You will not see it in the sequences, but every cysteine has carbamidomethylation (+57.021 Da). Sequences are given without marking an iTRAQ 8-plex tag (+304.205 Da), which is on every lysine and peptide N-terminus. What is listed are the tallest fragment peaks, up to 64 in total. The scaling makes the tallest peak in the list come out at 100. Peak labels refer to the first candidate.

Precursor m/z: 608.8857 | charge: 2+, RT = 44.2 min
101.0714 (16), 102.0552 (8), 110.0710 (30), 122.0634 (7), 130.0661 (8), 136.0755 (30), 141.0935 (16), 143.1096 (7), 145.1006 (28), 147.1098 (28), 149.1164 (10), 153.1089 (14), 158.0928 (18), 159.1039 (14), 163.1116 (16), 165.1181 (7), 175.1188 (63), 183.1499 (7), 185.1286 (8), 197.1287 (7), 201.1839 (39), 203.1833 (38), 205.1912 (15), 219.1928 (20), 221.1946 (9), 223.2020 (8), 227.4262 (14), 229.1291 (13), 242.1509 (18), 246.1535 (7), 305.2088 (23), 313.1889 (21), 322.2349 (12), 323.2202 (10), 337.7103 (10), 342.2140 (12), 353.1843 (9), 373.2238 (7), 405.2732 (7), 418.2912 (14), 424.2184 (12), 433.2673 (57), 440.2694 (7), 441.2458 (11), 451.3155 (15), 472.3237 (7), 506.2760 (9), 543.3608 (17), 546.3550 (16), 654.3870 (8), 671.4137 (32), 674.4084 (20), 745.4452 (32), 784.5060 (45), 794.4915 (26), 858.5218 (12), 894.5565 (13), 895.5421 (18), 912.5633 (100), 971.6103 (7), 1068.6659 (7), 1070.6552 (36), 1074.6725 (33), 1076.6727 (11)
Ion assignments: {"175.1188": "y1 +R", "246.1535": "y2 +A", "472.3237": "y4 +LL", "543.3608": "y5 +A", "671.4137": "y6 +Q", "784.5060": "y7 +L", "433.2673": "b1 +Q", "546.3550": "b2 +L", "674.4084": "b3 +Q", "745.4452": "b4 +A", "858.5218": "b5 +L", "971.6103": "b6 +L", "158.0928": "y1-NH3", "229.1291": "y2-NH3", "342.2140": "y3-NH3", "654.3870": "y6-NH3", "405.2732": "a1", "101.0714": "imm. Q", "305.2088": "intact tag"}
Shortlist:
1. QLQALLAR (confidence 0.99)
PTMs: only the fixed ones; Intensity explained: 34%; Taxon: Capra hircus; Order taken from the database: none

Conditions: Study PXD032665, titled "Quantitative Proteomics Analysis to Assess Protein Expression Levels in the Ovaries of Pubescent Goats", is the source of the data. organism=Capra hircus. Sample details: strain: Anhui white goat; material: ovary; itraq mix: prepubertal and pubertal ovaries. Digestion protease: trypsin. Data were collected on Q Exactive HF.